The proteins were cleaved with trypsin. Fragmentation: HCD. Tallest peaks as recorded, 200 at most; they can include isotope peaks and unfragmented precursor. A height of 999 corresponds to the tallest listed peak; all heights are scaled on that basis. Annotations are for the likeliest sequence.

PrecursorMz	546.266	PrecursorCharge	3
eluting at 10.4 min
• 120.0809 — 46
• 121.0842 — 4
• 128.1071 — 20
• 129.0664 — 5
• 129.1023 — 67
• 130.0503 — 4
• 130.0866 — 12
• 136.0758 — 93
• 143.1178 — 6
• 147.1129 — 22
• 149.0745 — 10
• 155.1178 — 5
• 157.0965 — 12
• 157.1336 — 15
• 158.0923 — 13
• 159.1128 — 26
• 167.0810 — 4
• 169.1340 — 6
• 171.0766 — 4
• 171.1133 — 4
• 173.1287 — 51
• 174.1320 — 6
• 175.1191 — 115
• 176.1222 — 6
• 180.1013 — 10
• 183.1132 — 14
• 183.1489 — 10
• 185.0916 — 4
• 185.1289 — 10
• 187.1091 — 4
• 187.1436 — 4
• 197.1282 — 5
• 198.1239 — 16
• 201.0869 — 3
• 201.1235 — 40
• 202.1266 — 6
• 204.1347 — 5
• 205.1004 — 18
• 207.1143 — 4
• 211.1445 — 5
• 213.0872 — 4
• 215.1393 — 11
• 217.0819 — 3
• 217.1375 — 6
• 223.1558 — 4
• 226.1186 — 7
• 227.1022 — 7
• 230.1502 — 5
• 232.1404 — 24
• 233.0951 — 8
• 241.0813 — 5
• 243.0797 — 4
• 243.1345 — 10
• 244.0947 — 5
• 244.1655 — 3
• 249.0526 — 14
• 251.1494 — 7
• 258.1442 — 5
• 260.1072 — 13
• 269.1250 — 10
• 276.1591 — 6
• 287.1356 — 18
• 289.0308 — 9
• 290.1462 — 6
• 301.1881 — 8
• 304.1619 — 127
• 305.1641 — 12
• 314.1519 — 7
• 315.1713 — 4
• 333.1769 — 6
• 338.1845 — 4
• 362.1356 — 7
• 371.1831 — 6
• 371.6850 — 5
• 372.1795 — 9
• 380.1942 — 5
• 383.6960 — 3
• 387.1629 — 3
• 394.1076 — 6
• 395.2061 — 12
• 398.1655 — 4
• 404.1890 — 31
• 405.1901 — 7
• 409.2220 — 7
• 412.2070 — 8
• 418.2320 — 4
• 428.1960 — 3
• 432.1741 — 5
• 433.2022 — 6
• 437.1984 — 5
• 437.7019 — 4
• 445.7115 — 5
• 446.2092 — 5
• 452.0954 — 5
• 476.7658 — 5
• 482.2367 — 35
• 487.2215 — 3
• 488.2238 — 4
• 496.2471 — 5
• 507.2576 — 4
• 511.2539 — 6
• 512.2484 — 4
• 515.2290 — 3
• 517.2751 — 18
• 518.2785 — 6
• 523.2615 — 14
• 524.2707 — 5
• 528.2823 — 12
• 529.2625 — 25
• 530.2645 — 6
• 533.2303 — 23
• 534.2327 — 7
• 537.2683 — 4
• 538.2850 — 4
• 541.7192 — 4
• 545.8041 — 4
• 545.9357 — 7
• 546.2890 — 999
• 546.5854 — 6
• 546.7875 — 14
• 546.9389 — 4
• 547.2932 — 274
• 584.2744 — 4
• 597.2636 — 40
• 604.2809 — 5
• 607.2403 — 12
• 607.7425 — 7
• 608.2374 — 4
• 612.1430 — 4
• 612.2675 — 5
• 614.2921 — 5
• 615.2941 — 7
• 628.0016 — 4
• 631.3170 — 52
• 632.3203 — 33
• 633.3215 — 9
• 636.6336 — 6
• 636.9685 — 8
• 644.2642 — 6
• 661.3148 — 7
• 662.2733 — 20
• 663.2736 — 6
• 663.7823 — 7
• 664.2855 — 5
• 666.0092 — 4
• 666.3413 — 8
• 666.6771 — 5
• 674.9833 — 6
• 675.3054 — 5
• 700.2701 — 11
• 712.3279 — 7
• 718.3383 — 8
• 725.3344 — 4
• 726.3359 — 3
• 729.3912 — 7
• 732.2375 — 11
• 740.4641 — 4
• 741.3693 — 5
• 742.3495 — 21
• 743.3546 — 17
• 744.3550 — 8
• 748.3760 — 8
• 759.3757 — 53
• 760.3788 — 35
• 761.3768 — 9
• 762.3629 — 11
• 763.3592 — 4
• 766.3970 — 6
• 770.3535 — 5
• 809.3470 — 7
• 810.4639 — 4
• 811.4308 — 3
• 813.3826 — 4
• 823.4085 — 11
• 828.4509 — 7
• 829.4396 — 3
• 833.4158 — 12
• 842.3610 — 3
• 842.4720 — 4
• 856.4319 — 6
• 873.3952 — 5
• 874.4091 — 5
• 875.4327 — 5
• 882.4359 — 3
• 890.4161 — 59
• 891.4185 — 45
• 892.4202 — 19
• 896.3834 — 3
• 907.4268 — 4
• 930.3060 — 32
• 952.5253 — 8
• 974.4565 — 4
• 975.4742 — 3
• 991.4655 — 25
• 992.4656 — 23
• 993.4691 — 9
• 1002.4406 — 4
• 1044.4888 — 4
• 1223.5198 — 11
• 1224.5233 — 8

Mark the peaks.
175.1191 -> y1, 232.1404 -> y2, 404.1890 -> y4, 533.2303 -> y5, 662.2733 -> y6, 809.3470 -> y7, 896.3834 -> y8, 1223.5198 -> y11, 612.2675 -> y11²⁺, 762.3629 -> y14²⁺, 185.1289 -> b2, 828.4509 -> b8, 158.0923 -> y1-NH3, 387.1629 -> y4-NH3, 515.2290 -> y5-H2O, 644.2642 -> y6-H2O, 811.4308 -> b8-NH3, 157.1336 -> a2, 301.1881 -> int ATK, 120.0809 -> F immonium, 121.0842 -> F immonium isotope, 176.1222 -> y1 isotope, 405.1901 -> y4 isotope, 534.2327 -> y5 isotope, 663.2736 -> y6 isotope, 1224.5233 -> y11 isotope

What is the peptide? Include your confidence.
1) LATKPETSFEEGDGR, very high, 99%
Likely also present: VTMQNLNDR, charge 2, m/z 545.77; its peaks: 201.1235 -> b2, 290.1462 -> y2, 517.2751 -> y4, 631.3170 -> y5, 759.3757 -> y6, 890.4161 -> y7, 991.4655 -> y8